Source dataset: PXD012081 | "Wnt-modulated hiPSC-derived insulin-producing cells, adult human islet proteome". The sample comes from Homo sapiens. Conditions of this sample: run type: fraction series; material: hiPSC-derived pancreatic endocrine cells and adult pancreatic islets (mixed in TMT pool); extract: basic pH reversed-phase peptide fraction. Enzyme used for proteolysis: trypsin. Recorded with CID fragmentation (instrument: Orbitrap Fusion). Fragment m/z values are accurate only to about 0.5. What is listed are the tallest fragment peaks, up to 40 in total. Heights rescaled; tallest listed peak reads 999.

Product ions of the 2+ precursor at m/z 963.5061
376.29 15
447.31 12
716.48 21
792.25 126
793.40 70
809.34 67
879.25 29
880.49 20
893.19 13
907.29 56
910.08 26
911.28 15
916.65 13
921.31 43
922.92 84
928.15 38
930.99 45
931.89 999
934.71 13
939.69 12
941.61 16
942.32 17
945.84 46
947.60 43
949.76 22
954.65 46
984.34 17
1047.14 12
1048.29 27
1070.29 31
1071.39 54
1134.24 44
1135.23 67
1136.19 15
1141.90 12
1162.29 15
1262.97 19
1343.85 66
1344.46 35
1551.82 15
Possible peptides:
- [+229.1629]-TSASTDSPWM[+15.9949]GLAK[+229.1629] (good)
Formula: C78[13C]8H138N18[15N]2O27S; Monoisotopic mass: 1924.9970 Da; Share of listed intensity explained: 12%; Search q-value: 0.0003; Protein match: Zinc finger FYVE domain-containing protein 1 (ZFYVE1, Q9HBF4); Protein positions: 488-501; Species: Homo sapiens; Observed mass: 1924.998 Da; Stretches of unproven order: T1-D6, P8-K14
Peak assignments: {"b(6)": 792.25, "b(6) 13C": 793.40, "b(7)": 879.25, "precursor-H2O²⁺": 954.65}